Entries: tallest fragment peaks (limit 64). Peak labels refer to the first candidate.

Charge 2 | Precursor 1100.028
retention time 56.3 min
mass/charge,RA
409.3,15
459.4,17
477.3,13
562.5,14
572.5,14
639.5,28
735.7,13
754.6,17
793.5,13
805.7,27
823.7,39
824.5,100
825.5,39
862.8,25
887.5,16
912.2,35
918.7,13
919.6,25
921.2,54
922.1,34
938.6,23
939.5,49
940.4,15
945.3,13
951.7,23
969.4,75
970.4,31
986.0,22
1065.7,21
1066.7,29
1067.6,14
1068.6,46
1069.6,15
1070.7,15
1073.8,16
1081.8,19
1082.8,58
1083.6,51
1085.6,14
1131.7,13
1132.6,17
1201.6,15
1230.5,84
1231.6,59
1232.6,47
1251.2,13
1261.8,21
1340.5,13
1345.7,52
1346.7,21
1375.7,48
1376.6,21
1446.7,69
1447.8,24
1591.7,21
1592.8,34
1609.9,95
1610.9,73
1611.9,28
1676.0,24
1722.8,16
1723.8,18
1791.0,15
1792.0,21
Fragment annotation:
409.3 → y(3) +YVK
639.5 → y(5) +N[Deamidated]D
824.5 → y(7) +GK
939.5 → y(8) +N[Deamidated]
1068.6 → y(9) +E
1231.6 → y(10) +Y
1345.7 → y(11) +N
1446.7 → y(12) +T
1609.9 → y(13) +Y
805.7 → y(13)++
1722.8 → y(14) +I
918.7 → y(15)++ +L
969.4 → y(16)++ +T
477.3 → b(4)
1131.7 → b(9)
1375.7 → b(11) +EN[Deamidated]
1676.0 → b(14) +GKN[Deamidated]
1791.0 → b(15) +D
1591.7 → y(13)-H2O
1592.8 → y(13)-NH3
459.4 → b(4)-H2O
572.5 → b(5)-H2O
951.7 → b(8)-NH3
562.5 → a(5)
825.5 → y(7) M+1
940.4 → y(8) M+1
1069.6 → y(9) M+1
1232.6 → y(10) M+1
1346.7 → y(11) M+1
1376.6 → b(11) M+1
1447.8 → y(12) M+1
1610.9 → y(13) M+1
1723.8 → y(14) M+1
Sequences that fit:
  YVTLIYTNYEN[Deamidated]GKN[Deamidated]DYVK, highly likely, 85%
  YVTLIYTN[Deamidated]YEN[Deamidated]GKNDYVK, less likely, 10%
Formula: C101H147N21O34
Calculated mass: 2198.0419 Da
Explained intensity: 59%
Bond coverage: 13 of 17
Protein: Glutathione S-transferase P 1 (Gstp1, P19157)
Position in protein: 104-121
Observed mass: 2198.041 Da

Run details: Source species: Mus musculus. The sample: run type: fraction series; material: brain; extract: whole proteome, in-gel tryptic digest; fraction: 11. Enzymatic digestion was performed using trypsin. Instrument: LTQ Orbitrap, CID. Fragment masses are of low resolution, good to about 0.5 m/z.